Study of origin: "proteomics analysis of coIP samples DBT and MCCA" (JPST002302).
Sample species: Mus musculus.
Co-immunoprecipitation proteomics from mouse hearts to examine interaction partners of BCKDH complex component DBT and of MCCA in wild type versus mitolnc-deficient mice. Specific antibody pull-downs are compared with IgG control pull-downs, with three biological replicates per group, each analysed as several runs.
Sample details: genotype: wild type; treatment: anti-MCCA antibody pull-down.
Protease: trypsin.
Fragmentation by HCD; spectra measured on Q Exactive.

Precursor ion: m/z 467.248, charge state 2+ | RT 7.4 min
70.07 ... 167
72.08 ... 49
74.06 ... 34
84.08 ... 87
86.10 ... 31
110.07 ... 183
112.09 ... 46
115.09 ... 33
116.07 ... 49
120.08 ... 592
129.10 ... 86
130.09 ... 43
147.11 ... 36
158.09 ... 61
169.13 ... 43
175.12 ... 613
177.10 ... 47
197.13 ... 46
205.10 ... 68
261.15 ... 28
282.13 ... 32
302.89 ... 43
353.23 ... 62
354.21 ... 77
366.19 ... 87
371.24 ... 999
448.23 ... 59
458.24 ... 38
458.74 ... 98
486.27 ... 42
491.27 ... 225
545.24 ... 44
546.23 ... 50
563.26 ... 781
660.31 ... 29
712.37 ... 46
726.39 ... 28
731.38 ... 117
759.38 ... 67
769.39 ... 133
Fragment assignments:
175.12  y1
371.24  y3
486.27  y4
205.10  b2
448.23  b4
563.26  b5
282.13  b5++
660.31  b6
759.38  b7
158.09  y1-NH3
353.23  y3-H2O
354.21  y3-NH3
712.37  y6-NH3
769.39  y7-NH3
545.24  b5-H2O
546.23  b5-NH3
177.10  a2
731.38  a7
458.24  parent-H2O++
458.74  parent-NH3++
169.13  int(PV-CO)
197.13  int(PV)
70.07  immonium P
72.08  immonium V
112.09  immonium R-NH3
120.08  immonium F
Peptide matches:
1. FGSRDPVR - 99%
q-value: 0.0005 | Source protein: Glycogen phosphorylase, muscle form (Pygm, Q9WUB3) | Position in protein: 317-324 | Taxon: Mus musculus | Measured neutral mass: 932.481 Da | Residues the ladder does not order: F1-G2, S3-R4